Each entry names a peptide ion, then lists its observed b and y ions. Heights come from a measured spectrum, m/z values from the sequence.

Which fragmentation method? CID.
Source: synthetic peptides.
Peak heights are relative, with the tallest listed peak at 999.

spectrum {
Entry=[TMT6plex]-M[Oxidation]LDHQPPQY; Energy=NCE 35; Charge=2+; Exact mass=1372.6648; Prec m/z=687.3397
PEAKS
310.140,10[y2+]  407.193,110[y3+]  435.721,50[b5++]  484.247,40[b6++]  504.245,999[y4+]  532.773,10[b7++]  596.803,120[b8++]  605.317,90[b3+]
632.304,40[y5+]  742.376,150[b4+]  769.363,30[y6+]  870.434,839[b5+]  967.487,30[b6+]
}

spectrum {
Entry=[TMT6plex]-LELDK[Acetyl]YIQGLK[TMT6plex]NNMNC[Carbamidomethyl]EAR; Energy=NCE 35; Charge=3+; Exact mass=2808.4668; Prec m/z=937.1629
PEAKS
343.254,70[b1+]  375.199,20[y3+]  435.760,20[b5++]  447.681,10[y7++]  472.297,200[b2+]  517.292,20[b6++]  535.229,30[y4+]  585.381,80[b3+]
649.272,60[y5+]  666.374,50[b9++]  683.332,100[y9++]  700.408,639[b4+]  722.916,30[b10++]  739.874,50[y10++]  768.385,250[y11++]  780.313,70[y6+]
832.414,180[y12++]  870.513,280[b5+]  888.956,160[y13++]  894.356,130[y7+]  901.545,240[b11++]  958.567,130[b12++]  970.488,120[y14++]  1008.399,180[y8+]
1015.588,180[b13++]  1033.577,270[b6+]  1055.540,999[y15++]  1081.108,100[b14++]  1113.054,80[y16++]  1138.130,60[b15++]  1146.661,190[b7+]  1169.596,290[y17++]
1218.145,100[b16++]  1234.117,290[y18++]  1274.719,190[b8+]  1282.666,360[b17++]  1318.185,380[b18++]  1331.741,60[b9+]  1365.656,70[y9+]  1444.825,60[b10+]
1478.740,20[y10+]  1535.762,80[y11+]  1663.821,30[y12+]  1776.905,10[y13+]
}

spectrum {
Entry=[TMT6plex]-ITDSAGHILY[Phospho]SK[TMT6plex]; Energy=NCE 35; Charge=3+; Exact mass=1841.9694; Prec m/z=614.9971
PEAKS
343.254,30[b1+]  376.276,170[y1+]  410.214,60[y4++]  444.302,20[b2+]  456.243,999[b7++]  463.308,240[y2+]  466.756,100[y5++]  512.785,759[b8++]
535.286,160[y6++]  559.329,240[b3+]  563.797,60[y7++]  569.327,340[b9++]  599.315,40[y8++]  642.831,170[y9++]  646.361,20[b4+]  690.842,250[b10++]
700.345,20[y10++]  706.337,450[y3+]  717.398,70[b5+]  734.358,60[b11++]  750.868,30[y11++]  774.419,370[b6+]  819.422,839[y4+]  911.478,150[b7+]
932.506,210[y5+]  1024.562,20[b8+]
}

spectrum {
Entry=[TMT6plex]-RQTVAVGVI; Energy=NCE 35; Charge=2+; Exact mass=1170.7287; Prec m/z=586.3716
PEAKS
231.170,10[y2+]  357.727,30[b4++]  386.271,20[b1+]  393.245,180[b5++]  442.779,240[b6++]  471.290,959[b7++]  520.824,999[b8++]  714.446,40[b4+]
785.483,100[b5+]  786.472,40[y8+]  884.552,100[b6+]  941.573,190[b7+]  1040.641,40[b8+]
}

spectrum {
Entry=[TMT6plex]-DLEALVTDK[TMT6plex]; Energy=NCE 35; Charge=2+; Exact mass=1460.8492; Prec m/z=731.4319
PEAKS
345.197,290[b1+]  346.213,20[y4++]  376.276,999[y1+]  458.281,150[b2+]  491.303,150[y2+]  559.337,60[y8++]  587.324,619[b3+]  592.350,609[y3+]
658.361,490[b4+]  691.419,460[y4+]  771.445,599[b5+]  804.503,270[y5+]  870.513,519[b6+]  875.540,460[y6+]  971.561,120[b7+]  1004.583,220[y7+]
1086.588,929[b8+]  1117.667,210[y8+]
}

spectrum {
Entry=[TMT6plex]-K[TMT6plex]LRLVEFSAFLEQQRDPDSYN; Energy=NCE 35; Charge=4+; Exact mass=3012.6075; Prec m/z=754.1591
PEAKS
296.124,30[y2+]  383.156,20[y3+]  501.653,30[b9+++]  550.676,90[b10+++]  561.744,10[y9++]  588.371,90[b11+++]  595.236,140[y5+]  599.408,20[b6++]
626.265,30[y10++]  631.385,230[b12+++]  672.942,10[b7++]  674.071,340[b13+++]  682.807,20[y11++]  700.512,10[b2+]  710.263,260[y6+]  716.458,519[b8++]
768.791,210[b15+++]  807.134,999[b16+++]  809.736,20[y20+++]  825.511,160[b10++]  835.376,10[y14++]  839.484,70[b17+++]  866.364,80[y7+]  877.827,440[b18+++]
882.053,110[b11++]  906.837,699[b19+++]  908.910,30[y15++]  946.574,130[b12++]  961.192,809[b20+++]  994.422,30[y8+]  1010.603,20[b13++]  1122.481,20[y9+]
1210.197,10[b16++]  1251.524,20[y10+]
}

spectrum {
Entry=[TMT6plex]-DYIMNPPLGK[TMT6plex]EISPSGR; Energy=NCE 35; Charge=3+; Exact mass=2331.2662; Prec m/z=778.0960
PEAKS
345.197,130[b1+]  416.225,70[y4+]  503.257,90[y5+]  508.260,120[b2+]  551.825,40[y8++]  580.335,110[y9++]  616.341,140[y6+]  621.345,230[b3+]
636.877,40[y10++]  685.404,120[y11++]  733.930,999[y12++]  745.384,120[y7+]  752.385,240[b4+]  790.952,110[y13++]  794.452,40[b10++]  856.472,180[y14++]
858.973,160[b11++]  866.428,450[b5+]  913.014,110[y15++]  915.515,90[b12++]  959.031,160[b13++]  963.481,30[b6+]  994.545,260[y16++]  1007.558,10[b14++]
1051.074,10[b15++]  1060.533,10[b7+]  1079.585,130[b16++]  1102.642,20[y8+]  1159.663,70[y9+]  1173.618,10[b8+]  1230.639,10[b9+]  1272.747,10[y10+]
1369.800,40[y11+]  1466.853,40[y12+]
}

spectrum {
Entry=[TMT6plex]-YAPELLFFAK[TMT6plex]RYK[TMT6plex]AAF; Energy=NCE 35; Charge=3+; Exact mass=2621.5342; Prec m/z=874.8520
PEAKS
393.234,170[b1+]  464.271,190[b2+]  665.418,50[y4+]  671.424,30[y7++]  690.366,120[b4+]  706.943,40[y8++]  780.477,90[y9++]  803.450,90[b5+]
819.987,480[b10++]  828.482,100[y5+]  854.011,100[y10++]  898.037,70[b11++]  910.553,50[y11++]  916.534,60[b6+]  967.095,260[y12++]  979.569,30[b12++]
984.583,50[y6+]  1031.616,20[y13++]  1063.603,50[b7+]  1080.143,999[y14++]  1115.661,589[y15++]  1158.198,10[b13++]  1210.671,20[b8+]  1281.708,10[b9+]
1341.841,20[y7+]  1412.878,20[y8+]  1559.946,20[y9+]  1707.015,20[y10+]
}

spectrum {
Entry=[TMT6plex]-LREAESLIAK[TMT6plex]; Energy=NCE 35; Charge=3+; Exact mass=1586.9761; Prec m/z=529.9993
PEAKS
250.181,40[b2++]  280.702,20[y3++]  314.703,60[b3++]  343.254,20[b1+]  350.221,30[b4++]  376.276,320[y1+]  414.742,360[b5++]  447.313,999[y2+]
458.258,360[b6++]  499.355,40[b2+]  514.801,669[b7++]  560.397,430[y3+]  571.343,380[b8++]  606.861,130[b9++]  623.372,20[y9++]  673.481,90[y4+]
699.435,10[b4+]  760.513,140[y5+]  828.478,40[b5+]  889.556,10[y6+]  915.510,60[b6+]  960.593,20[y7+]  1028.594,150[b7+]  1141.678,30[b8+]
1212.715,20[b9+]
}

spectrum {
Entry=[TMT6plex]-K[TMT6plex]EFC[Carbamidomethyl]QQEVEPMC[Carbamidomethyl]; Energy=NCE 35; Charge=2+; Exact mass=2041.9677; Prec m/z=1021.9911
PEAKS
310.089,20[y2+]  407.142,150[y3+]  536.184,20[y4+]  587.428,30[b1+]  640.347,100[b6++]  704.868,420[b7++]  716.471,30[b2+]  754.403,380[b8++]
818.924,999[b9++]  863.539,30[b3+]  867.450,220[b10++]  932.971,130[b11++]  1151.628,50[b5+]  1279.687,50[b6+]  1408.729,90[b7+]  1507.798,150[b8+]
1636.840,380[b9+]
}